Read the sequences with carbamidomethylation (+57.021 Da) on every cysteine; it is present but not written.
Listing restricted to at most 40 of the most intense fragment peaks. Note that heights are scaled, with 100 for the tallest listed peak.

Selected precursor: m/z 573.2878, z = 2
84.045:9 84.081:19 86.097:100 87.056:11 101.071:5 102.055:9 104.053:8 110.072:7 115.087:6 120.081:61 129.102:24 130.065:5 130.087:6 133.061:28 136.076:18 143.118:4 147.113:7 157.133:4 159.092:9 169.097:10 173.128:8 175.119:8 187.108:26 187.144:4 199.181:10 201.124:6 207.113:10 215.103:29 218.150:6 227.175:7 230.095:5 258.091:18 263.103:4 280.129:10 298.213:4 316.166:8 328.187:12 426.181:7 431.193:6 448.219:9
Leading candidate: DVILPCPAFN [0.99]
Modified residues: only the fixed ones | Formula: C52H80N12O15S | Calculated monoisotopic mass: 1144.5587 Da | Precursor mass error: +2.1 ppm | Intensity explained: 66% | Cleavages seen: 5 of 9 | Stretches of unproven order: D1-V2, L4-C6, P7-A8
Peaks accounted for: 86.097 imm. L/I, 87.056 imm. N, 120.081 imm. F, 133.061 y1, 169.097 int. PA, 187.108 a2, 199.181 int. IL-CO, 215.103 b2, 227.175 int. IL, 230.095 int. PC-CO, 258.091 int. PC, 263.103 y2-NH3, 280.129 y2, 316.166 int. PAF, 328.187 b3, 426.181 int. PCPA, 431.193 y4-NH3, 448.219 y4

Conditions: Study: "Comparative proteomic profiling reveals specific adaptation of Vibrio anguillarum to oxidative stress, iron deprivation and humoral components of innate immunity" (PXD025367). Recorded for this sample: organism: Vibrio anguillarum. The peptides come from proteins digested with trypsin. The mass spectrometer used was Q Exactive, with HCD as the fragmentation method.